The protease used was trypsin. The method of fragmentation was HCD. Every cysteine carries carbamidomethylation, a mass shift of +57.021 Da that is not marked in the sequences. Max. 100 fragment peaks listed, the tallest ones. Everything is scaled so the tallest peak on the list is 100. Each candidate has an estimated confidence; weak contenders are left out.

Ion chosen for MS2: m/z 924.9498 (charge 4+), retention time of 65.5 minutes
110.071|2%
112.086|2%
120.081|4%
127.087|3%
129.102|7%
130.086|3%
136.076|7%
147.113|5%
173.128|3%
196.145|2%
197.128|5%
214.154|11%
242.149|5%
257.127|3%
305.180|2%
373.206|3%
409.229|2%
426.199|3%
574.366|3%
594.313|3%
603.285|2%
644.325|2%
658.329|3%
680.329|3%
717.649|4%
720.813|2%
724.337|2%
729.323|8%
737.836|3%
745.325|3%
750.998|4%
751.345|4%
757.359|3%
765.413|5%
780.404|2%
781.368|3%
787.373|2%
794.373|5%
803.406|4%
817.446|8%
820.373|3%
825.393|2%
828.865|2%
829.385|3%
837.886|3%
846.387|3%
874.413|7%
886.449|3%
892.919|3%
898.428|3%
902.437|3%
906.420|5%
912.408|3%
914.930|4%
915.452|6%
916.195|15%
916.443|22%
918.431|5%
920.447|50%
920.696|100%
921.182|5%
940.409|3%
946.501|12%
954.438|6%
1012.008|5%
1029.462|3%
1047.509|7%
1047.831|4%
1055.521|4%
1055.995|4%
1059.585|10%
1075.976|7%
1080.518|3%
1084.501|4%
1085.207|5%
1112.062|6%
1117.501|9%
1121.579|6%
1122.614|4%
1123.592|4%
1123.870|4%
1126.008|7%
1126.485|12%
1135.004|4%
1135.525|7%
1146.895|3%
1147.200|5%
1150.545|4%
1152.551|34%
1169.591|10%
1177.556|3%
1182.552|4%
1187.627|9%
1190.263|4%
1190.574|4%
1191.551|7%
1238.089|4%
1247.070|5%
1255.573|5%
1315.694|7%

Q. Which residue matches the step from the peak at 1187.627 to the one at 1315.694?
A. Taking the difference yields 128.067, in agreement with glutamine (Q), residue mass 128.059.

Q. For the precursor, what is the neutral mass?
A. 3695.770 Da [(m/z − 1.00728) × 4].

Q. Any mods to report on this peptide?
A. No, none to report.

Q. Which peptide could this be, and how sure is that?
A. QLSDIEERHNHDLSSYQDTIQQLENELRGTK
Est. probability: 0.99

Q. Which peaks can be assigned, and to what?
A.
p-17^4 920.696
p-18^4 920.447
y29^3 1152.551
b19-17^2 1126.485
y8 946.501
a2 214.154
y20^2 1169.591
y9 1059.585
y10 1187.627
b12-17^2 729.323
y7 817.446
imm. Y 136.076
y26^3 1047.509
b20^2 1191.551
y1-18 129.102
b18-17^2 1075.976
y11 1315.694
b19-18^2 1126.008
b8-17 954.438
y19^2 1112.062
b21^2 1255.573
y1 147.113
y27^3 1085.207
b2 242.149
b13^2 794.373
b21-17^2 1247.070
y13^2 765.413
y17^2 1012.008
b20-18^2 1182.552
y18^2 1055.521
b18^2 1084.501
b19^2 1135.004
y30^3 1190.263
y21^2 1238.089
b29^3 1150.545
b12^2 737.836
b14-17^2 829.385
b14^2 837.886
y5 574.366
y1-17 130.086
b11^2 680.329
b4-18 426.199
y10^2 594.313
imm. R-17 112.086
b10-17^2 603.285
imm. H 110.071
y3 305.180
y7^2 409.229

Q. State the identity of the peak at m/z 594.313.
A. The m/z 594.313 peak is y10^2, meaning the last 10 residues (QLENELRGTK), charge 2+.

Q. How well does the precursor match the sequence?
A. Compared with the calculated m/z (924.9517), the error amounts to -2.0 ppm.

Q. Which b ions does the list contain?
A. b2, b11, b12, b13, b14, b18, b19, b20, b21 and b29.

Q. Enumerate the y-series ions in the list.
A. y1, y3, y5, y7, y8, y9, y10, y11, y13, y17, y18, y19, y20, y21, y26, y27, y29 and y30.